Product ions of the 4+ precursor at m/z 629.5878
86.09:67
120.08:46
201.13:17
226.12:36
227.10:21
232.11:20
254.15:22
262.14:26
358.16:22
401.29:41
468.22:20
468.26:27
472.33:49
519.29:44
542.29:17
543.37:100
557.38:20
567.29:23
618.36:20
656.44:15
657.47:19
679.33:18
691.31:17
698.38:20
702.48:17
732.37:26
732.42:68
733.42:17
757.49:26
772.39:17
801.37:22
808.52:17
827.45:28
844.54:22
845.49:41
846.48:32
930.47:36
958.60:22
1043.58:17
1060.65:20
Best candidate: GALPEGITSELEC(cam)VTNSTLAAIIR 90%
Modifications: carbamidomethylation on C13
Intensity explained: 31%
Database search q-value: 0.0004
Source protein: Actin-binding protein WASF3 (WASF3, Q9UPY6)
Precursor neutral mass: 2514.322 Da
Peak annotations: 86.09 = L/I immonium, 401.29 = y3, 472.33 = y4, 543.37 = y5, 656.44 = y6, 757.49 = y7, 844.54 = y8, 930.47 = y17-H2O++

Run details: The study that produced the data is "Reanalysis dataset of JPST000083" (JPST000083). Source species: Homo sapiens. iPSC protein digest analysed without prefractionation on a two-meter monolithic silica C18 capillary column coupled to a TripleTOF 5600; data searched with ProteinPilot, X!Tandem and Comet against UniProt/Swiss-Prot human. The sample: strain: 414C2 induced pluripotent stem cell line; material: cells. Digest: trypsin. MS used: TripleTOF 5600.